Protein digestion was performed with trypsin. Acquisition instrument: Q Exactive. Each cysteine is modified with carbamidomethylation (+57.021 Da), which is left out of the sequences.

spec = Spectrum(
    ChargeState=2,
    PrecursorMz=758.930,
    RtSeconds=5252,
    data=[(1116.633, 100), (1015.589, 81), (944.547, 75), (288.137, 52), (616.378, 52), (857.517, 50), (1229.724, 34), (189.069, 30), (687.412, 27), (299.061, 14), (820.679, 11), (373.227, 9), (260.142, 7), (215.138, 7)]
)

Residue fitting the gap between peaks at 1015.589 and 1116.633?
The gap is 101.044, which matches threonine (T), residue mass 101.048.

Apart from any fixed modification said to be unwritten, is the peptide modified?
None.

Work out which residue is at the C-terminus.
R, arginine.

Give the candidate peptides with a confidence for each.
MGVITASGLAGLLSAR
Probability correct: 0.99

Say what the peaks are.
189.069 [b2+] | 215.138 [internal IT] | 260.142 [a3+] | 288.137 [b3+] | 616.378 [y6+] | 687.412 [y7+] | 857.517 [y9+] | 944.547 [y10+] | 1015.589 [y11+] | 1116.633 [y12+] | 1229.724 [y13+]

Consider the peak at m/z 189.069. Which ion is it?
m/z 189.069, ion b2+, the first 2 residues (MG), charge 1+.

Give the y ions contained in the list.
y6, y7, y9, y10, y11, y12 and y13.